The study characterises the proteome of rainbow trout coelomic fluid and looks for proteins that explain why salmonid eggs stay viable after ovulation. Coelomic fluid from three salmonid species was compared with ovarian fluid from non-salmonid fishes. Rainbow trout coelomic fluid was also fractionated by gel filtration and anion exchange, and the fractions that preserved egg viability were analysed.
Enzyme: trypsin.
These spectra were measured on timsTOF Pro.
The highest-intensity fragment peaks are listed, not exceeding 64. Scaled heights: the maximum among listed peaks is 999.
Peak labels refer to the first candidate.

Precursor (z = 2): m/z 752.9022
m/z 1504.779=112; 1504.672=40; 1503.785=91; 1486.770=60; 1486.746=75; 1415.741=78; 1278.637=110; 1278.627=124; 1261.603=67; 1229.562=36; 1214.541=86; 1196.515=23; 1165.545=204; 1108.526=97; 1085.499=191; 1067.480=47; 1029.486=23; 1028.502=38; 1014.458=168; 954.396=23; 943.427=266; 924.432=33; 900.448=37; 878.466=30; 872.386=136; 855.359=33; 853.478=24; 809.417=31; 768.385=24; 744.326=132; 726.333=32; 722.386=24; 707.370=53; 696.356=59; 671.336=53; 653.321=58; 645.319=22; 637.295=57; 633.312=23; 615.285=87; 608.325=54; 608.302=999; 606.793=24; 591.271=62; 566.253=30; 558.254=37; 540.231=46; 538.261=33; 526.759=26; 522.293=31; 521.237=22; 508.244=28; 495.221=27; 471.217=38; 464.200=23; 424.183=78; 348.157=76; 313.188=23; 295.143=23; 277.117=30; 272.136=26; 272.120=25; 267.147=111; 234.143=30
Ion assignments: 234.143 is y2, 608.302 is y5, 707.370 is y6, 1108.526 is y10, 1165.545 is y11, 1278.637 is y12, 696.356 is y13^2, 591.271 is y5-NH3, 1261.603 is y12-NH3
Call: LLIGGQDTVPYNSK - high
PTMs: none | Chemical formula: C67H109N17O22 | Calculated monoisotopic mass: 1503.7933 Da | Error: -2.3 ppm | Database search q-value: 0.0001 | Residues whose order the peaks leave open: G5-T8, P10-N12, S13-K14